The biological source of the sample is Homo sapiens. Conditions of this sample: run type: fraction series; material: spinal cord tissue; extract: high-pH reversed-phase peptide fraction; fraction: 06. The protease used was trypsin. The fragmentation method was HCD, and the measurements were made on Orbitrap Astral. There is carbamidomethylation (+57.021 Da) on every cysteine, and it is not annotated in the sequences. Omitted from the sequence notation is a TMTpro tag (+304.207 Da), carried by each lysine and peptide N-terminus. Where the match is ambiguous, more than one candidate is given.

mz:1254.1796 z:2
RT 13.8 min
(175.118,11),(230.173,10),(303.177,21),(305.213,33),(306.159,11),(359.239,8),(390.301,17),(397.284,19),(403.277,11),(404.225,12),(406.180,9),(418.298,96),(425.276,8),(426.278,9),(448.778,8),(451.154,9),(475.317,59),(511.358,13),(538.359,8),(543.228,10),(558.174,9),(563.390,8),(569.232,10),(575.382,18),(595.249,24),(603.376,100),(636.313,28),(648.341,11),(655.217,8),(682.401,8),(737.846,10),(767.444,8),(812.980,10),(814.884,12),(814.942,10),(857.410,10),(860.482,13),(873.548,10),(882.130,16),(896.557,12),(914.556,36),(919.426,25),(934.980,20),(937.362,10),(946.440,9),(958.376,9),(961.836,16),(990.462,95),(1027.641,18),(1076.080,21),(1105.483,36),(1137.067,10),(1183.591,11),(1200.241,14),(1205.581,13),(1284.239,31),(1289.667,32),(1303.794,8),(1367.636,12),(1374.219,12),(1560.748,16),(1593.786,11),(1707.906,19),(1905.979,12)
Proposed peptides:
1. IGQPTLLLYVDAGPETMTQR | 99%
Elemental formula: C105[13C]7H184N26[15N]2O34S
Monoisotopic mass: 2506.3426 Da
Bonds covered: 14 of 19
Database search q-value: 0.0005
Observed mass: 2506.345 Da
Order taken from the database: P4-L6, G13-E15, T16-M17
What each peak is: 175.118 = y1 | 303.177 = y2 | 404.225 = y3 | 636.313 = y5 | 919.426 = y8 | 990.462 = y9 | 1105.483 = y10 | 1367.636 = y12 | 1593.786 = y14 | 418.298 = b1 | 475.317 = b2 | 603.376 = b3 | 914.556 = b6 | 1027.641 = b7 | 1303.794 = b9 | 896.557 = b6-H2O | 390.301 = a1 | 575.382 = a3 | 425.276 = int. PTLL | 538.359 = int. PTLLL | 305.213 = tag ion